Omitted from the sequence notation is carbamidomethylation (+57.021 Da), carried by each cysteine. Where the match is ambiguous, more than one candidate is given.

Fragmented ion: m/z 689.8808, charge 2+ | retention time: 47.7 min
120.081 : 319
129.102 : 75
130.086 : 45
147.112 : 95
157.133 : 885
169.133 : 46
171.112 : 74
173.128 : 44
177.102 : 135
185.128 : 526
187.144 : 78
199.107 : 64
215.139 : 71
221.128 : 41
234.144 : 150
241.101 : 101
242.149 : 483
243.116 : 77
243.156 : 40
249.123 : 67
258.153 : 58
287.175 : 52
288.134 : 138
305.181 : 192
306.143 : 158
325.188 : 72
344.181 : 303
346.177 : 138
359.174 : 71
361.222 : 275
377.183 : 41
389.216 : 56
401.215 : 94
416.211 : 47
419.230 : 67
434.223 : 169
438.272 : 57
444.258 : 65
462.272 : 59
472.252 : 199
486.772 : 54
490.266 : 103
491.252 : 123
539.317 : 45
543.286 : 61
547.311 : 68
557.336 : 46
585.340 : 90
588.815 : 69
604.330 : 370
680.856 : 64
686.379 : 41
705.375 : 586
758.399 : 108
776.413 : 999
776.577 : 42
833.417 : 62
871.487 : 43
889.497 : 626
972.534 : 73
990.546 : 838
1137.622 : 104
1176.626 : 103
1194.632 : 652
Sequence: ALGFTLATGLEASK
Match probability: 0.99
Modified residues: none; Elemental formula: C62H103N15O20; Bonds covered: 12 of 13; Observed mass: 1377.747 Da
Assignments: 120.081 -> imm. F; 129.102 -> y1-H2O; 130.086 -> y1-NH3; 147.112 -> y1; 157.133 -> a2; 171.112 -> LG internal; 185.128 -> b2; 187.144 -> TL-CO internal; 215.139 -> TL internal; 221.128 -> FT-CO internal; 234.144 -> y2; 242.149 -> b3; 249.123 -> FT internal; 287.175 -> y3-H2O; 288.134 -> GFT-H2O internal; 305.181 -> y3; 306.143 -> GFT internal; 361.222 -> a4; 389.216 -> b4; 416.211 -> y4-H2O; 419.230 -> LGFT internal; 434.223 -> y4; 462.272 -> a5; 472.252 -> b5-H2O; 486.772 -> y10-H2O++; 490.266 -> b5; 547.311 -> y5; 585.340 -> b6-H2O; 588.815 -> y12-H2O++; 604.330 -> y6; 705.375 -> y7; 758.399 -> y8-H2O; 776.413 -> y8; 871.487 -> y9-H2O; 889.497 -> y9; 972.534 -> y10-H2O; 990.546 -> y10; 1137.622 -> y11; 1176.626 -> y12-H2O; 1194.632 -> y12

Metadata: Conditions of this sample: run type: standard. Spectra were acquired by HCD fragmentation. Material: synthetic peptides.